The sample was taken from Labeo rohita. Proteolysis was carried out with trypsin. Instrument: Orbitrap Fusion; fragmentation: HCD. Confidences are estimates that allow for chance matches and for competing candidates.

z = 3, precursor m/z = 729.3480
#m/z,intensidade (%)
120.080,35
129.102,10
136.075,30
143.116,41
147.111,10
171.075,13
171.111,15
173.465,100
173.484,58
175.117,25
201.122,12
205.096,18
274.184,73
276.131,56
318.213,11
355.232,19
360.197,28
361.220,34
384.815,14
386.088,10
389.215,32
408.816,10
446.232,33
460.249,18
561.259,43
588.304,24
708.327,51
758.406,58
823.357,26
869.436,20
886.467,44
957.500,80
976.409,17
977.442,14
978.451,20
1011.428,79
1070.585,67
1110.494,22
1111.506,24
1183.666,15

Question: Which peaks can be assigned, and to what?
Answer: 175.117 (y(1)); 274.184 (y(2)); 389.215 (y(3)); 446.232 (y(4)); 561.259 (y(5)); 708.327 (y(6)); 823.357 (y(7)); 1011.428 (y(9)); 1110.494 (y(10)); 171.111 (b(2)); 977.442 (b(9)); 143.116 (a(2)); 120.080 (imm. F); 136.075 (imm. Y); 1111.506 (y(10) isotope)

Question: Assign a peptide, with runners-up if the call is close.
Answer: GILGYTEDQVVSTDFN[Deamidated]GDVR
Confidence in the match: confident

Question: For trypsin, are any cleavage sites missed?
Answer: Missed sites: 0.

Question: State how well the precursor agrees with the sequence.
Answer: The m/z calculates to 729.3464, so the error is +2.1 ppm.

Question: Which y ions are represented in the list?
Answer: y1, y2, y3, y4, y5, y6, y7, y9 and y10.

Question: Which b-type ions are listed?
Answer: b2 and b9.